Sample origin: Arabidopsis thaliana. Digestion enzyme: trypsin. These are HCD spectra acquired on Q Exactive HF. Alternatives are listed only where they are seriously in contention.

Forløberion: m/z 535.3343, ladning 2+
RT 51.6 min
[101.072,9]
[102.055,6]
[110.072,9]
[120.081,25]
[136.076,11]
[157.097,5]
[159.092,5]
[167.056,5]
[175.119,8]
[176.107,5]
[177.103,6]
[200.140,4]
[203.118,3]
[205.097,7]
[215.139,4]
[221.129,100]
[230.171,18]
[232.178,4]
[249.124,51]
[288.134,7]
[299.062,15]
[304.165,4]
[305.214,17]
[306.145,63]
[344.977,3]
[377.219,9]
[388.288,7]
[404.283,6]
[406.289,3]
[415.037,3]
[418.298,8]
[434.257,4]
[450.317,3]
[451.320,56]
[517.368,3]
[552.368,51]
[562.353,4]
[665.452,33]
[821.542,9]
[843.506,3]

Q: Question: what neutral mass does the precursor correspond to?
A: In daltons, 1068.654, from (m/z − 1.00728) × 2.

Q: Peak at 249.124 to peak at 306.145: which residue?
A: Measured gap 57.021 versus residue mass 57.021: a match to glycine (G).

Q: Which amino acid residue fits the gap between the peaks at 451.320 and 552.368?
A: The residue matching the gap of 101.048 is threonine (T), residue mass 101.048.

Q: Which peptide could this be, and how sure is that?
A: TFGVLTK(tmtpro)
Confidence in the match: 95%

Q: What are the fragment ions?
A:
221.129 a(2)
306.145 b(3)
451.320 y(1)
552.368 y(2)
249.124 b(2)
665.452 y(3)
120.081 F immonium
305.214 tag ion
821.542 y(5)
205.097 int. FG
288.134 b(3)-H2O
177.103 int. FG-CO
157.097 int. GV
215.139 int. LT
304.165 int. FGV

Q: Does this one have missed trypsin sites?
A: None present.

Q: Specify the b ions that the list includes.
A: b2 and b3.